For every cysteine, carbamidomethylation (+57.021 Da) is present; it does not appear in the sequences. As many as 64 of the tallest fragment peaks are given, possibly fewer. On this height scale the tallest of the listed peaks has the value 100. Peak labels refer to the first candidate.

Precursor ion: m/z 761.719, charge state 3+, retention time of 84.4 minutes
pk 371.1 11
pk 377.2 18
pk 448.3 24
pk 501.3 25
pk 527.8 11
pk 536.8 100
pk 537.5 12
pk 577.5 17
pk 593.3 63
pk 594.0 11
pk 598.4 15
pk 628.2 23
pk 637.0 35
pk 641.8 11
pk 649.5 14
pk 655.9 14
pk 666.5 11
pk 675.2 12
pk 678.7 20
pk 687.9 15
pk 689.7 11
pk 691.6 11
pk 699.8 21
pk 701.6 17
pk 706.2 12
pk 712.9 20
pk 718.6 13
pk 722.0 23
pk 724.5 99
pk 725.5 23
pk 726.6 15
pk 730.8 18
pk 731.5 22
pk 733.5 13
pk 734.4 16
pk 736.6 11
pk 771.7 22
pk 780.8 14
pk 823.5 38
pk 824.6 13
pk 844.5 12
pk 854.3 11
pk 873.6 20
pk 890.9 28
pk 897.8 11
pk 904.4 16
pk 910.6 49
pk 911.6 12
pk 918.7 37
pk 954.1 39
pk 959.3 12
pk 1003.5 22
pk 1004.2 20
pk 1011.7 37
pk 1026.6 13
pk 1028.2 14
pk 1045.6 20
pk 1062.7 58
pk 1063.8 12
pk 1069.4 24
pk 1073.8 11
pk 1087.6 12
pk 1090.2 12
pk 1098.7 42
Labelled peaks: y3 377.2, y4 448.3, b8++ 501.3, b9++ 536.8, y5 577.5, b10++ 593.3, b11++ 637.0, y12++ 641.8, y13++ 706.2, y6 724.5, y6 isotope 725.5, y7 823.5, y7 isotope 824.6, b15++ 854.3, b7 873.6, y8 910.6, y8 isotope 911.6, b16++ 918.7, b17++ 954.1, y9 1011.7, b19++ 1069.4, y19++ 1073.8, y10 1098.7
ID: HHLQDLEQALSTSVFEAVMK
P(correct): 99%
Modifications: none; Elemental formula: C100H159N27O32S; Monoisotopic mass: 2282.1365 Da; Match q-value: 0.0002; Observed mass: 2282.135 Da; Order not shown by the fragments: H2-E7, V18-M19

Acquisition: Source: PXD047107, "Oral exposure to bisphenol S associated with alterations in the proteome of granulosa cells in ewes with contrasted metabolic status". The sample was prepared from Ovis aries. Recorded for this sample: strain: Ile-de-France; material: granulosa cells from preovulatory follicles; fraction: gel band 1. The peptides come from proteins digested with trypsin. Note that the instrument was LTQ Orbitrap Velos. Low-resolution MS/MS; allow 0.5 m/z on fragment masses.